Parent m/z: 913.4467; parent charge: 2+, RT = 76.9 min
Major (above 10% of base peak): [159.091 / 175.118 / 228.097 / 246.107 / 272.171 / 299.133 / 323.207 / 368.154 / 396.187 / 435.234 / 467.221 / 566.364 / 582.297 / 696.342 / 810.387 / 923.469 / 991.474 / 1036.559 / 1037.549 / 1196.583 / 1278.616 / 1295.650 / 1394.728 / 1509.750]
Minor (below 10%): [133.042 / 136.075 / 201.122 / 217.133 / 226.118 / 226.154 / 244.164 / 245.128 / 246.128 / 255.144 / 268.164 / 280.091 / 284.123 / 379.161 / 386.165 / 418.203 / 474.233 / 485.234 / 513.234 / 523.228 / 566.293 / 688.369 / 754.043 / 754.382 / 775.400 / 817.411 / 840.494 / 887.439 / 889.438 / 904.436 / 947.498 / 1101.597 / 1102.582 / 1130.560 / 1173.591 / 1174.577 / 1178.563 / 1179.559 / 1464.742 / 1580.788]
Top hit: SGTAS(+27.99)VVC(+57.02)LLNNFYPR
How sure: probable, 85%
Elemental formula: C80H124N22O25S; Calculated monoisotopic mass: 1824.8829 Da; Intensity explained: 62%; Bond coverage: 13 of 15; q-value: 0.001; Measured neutral mass: 1824.879 Da; Residues the ladder does not order: S1-T3
Peak annotations: 133.04 = imm(C(cam)), 136.08 = imm(Y), 175.12 = y(1), 228.10 = b(3)-H2O, 246.11 = b(3), 255.14 = y(2)-NH3, 272.17 = y(2), 299.13 = b(4)-H2O, 418.20 = y(3)-NH3, 435.23 = y(3), 513.23 = b(6)-H2O, 582.30 = y(4), 696.34 = y(5), 810.39 = y(6), 904.44 = prec-H2O++, 923.47 = y(7), 1036.56 = y(8), 1130.56 = b(11), 1179.56 = y(9)-NH3, 1196.58 = y(9), 1278.62 = y(10)-NH3, 1295.65 = y(10), 1394.73 = y(11), 1509.75 = y(12), 1580.79 = y(13)

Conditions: Material from Homo sapiens was analysed. Sample details: material: saliva. Digestion enzyme: trypsin. Fragmentation: HCD; instrument: Q Exactive.